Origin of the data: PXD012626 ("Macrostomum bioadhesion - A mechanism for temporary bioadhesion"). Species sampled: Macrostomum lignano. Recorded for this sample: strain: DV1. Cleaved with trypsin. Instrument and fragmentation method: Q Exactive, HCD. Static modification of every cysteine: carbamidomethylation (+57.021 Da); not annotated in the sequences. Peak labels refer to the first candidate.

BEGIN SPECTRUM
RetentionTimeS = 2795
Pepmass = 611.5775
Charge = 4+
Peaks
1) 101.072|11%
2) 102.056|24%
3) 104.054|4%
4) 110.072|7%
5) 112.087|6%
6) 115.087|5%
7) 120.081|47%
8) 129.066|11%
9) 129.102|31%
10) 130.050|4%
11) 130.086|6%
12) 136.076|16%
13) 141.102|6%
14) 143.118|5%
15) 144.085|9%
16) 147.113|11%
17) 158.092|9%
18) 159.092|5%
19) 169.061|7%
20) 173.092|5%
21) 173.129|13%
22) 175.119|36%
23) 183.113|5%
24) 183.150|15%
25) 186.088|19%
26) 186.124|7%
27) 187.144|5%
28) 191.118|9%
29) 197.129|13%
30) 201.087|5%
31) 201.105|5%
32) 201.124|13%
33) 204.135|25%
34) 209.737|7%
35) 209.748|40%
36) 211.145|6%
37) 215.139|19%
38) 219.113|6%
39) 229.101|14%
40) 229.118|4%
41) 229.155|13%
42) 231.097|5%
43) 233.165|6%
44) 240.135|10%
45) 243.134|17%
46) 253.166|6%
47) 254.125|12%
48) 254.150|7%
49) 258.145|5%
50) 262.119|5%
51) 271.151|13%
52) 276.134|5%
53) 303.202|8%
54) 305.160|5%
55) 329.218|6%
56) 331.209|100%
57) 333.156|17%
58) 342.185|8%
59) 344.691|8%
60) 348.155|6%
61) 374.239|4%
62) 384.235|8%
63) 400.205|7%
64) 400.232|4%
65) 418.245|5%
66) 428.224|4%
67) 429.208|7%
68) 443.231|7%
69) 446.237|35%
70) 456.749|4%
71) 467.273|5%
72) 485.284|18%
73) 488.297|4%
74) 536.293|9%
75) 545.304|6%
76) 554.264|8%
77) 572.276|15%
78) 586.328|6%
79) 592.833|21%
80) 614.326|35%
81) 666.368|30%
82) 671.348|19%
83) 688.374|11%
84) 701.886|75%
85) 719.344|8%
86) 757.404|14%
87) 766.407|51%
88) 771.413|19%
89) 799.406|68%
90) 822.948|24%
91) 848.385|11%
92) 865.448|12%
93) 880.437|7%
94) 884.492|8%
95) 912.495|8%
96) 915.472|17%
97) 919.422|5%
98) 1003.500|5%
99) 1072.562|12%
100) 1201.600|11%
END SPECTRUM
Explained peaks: y1 = 175.119, y3 = 331.209, y4 = 446.237, y5 = 545.304, y8 = 915.472, y9++ = 536.293, y10++ = 592.833, y11++ = 666.368, y12++ = 701.886, y13++ = 766.407, y14++ = 822.948, b2 = 271.151, b3 = 384.235, b4 = 485.284, b5 = 614.326, b6 = 671.348, b7 = 799.406, b7++ = 400.205, b8 = 912.495, b8++ = 456.749, y1-NH3 = 158.092, y4-H2O = 428.224, y4-NH3 = 429.208, y13-H2O++ = 757.404, b2-NH3 = 254.125, b4-H2O = 467.273, a5 = 586.328, a7 = 771.413, a8 = 884.492, int EA-CO = 173.092, int GQ = 186.088, int LT-CO = 187.144, int AF-CO = 191.118, int LT-H2O = 197.129, int EA = 201.087, int LT = 215.139, int AF = 219.113, int TE = 231.097, int LE = 243.134, int EAF = 348.155, int AFLR = 488.297, Imm-Q = 101.072, Imm-E = 102.056, Imm-R-NH3 = 112.087, Imm-F = 120.081
Best match: NRLTEGQLEAFLRPCIVN[Deamidated]GVR, 0.99
Formula: C105H175N33O32S | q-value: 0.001 | Species: Macrostomum lignano | Neutral mass: 2442.281 Da | Residues whose order the peaks leave open: N1-R2, P14-I16, G19-V20